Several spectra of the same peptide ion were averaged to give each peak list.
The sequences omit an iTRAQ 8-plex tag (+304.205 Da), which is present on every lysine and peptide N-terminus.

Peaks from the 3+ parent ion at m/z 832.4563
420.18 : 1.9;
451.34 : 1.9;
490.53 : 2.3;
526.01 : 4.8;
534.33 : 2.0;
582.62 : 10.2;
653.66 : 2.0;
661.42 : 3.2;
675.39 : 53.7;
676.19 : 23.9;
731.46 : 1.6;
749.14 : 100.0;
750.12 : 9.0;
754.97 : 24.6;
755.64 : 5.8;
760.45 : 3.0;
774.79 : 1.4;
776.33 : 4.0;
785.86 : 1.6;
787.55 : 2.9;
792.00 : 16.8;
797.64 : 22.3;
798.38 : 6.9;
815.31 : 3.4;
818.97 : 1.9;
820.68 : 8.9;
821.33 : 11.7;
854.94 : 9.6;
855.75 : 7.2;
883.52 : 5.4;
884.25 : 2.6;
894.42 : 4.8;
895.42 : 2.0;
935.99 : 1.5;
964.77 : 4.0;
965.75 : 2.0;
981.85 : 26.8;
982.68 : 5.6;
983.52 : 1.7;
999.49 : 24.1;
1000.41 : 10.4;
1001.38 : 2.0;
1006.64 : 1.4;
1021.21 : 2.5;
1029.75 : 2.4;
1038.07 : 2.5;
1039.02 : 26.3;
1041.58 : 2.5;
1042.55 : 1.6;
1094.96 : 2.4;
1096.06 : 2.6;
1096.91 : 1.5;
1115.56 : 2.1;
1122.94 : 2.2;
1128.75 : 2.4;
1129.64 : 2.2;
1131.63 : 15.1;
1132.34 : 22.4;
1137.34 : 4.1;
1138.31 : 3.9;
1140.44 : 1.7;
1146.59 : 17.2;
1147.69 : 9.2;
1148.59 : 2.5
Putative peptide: KEIALWFPDGPVNWQS
Probability correct: 0.99
Modifications: only the fixed ones
Calculated monoisotopic mass: 2494.3470 Da
Share of listed intensity explained: 59%
Protein match: Nucleoside diphosphate kinase 1 (NDK1, P39207)
Position in protein: 125-140
Protein's organism: Arabidopsis thaliana
Assigned peaks: 534.33: y4; 582.62: b5^2; 675.39: b6^2; 749.14: b7^2; 787.55: y7; 797.64: b8^2; 854.94: b9^2; 883.52: b10^2; 981.85: b12^2; 999.49: y9; 1000.41: y9 iso1; 1039.02: b13^2; 1131.63: b14^2; 1146.59: y10; 1147.69: y10 iso1

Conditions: The analysed material came from Arabidopsis thaliana. Fragmentation used: CID. Low-resolution MS/MS; allow 0.5 m/z on fragment masses.